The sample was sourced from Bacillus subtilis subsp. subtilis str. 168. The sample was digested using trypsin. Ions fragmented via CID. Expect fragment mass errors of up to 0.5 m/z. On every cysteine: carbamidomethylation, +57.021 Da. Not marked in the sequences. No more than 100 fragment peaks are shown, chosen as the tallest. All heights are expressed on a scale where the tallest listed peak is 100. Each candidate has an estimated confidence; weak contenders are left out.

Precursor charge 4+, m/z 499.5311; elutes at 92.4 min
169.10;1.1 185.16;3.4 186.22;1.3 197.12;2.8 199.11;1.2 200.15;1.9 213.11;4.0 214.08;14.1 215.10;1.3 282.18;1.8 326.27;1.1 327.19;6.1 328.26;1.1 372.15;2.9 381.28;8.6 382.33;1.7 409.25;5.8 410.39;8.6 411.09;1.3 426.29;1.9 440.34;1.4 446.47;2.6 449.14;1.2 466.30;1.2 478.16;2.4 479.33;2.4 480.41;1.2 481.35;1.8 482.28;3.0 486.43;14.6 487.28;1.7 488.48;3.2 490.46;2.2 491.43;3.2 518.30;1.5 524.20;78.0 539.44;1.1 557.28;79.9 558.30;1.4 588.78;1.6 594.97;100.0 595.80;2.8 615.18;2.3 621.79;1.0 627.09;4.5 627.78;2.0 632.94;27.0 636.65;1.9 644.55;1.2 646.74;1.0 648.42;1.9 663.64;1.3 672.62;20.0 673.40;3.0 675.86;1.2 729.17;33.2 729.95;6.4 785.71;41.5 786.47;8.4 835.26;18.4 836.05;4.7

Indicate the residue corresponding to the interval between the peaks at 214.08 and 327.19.
The residue mass of leucine or isoleucine (L/I) is 113.08, which matches the gap of 113.11.

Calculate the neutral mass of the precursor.
By the relation M = (m/z − 1.00728) × 4, M is 1994.095 Da.

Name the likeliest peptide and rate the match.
{"VNIVIIDDHQLFREGVK": "99%"}

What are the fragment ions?
410.39 y10+++; 672.62 y11++ +D; 729.17 y12++ +I; 486.43 y12+++; 785.71 y13++ +I; 524.20 y13+++; 835.26 y14++ +V; 594.97 y15+++ +I; 632.94 y16+++ +N; 214.08 b2 +VN; 327.19 b3 +I; 197.12 b2-NH3; 409.25 b4-NH3; 557.28 y9++ or y14+++

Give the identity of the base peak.
m/z 594.97 corresponds to y15+++, i.e. the last 15 residues (IVIIDDHQLFREGVK), charge 3+.

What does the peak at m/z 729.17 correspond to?
m/z 729.17: y12++, the last 12 residues (IDDHQLFREGVK), charge 2+.

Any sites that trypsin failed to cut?
Yes, 1; the enzyme did not cut after R13.

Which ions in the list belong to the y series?
y10, y11, y12, y13, y14, y15 and y16.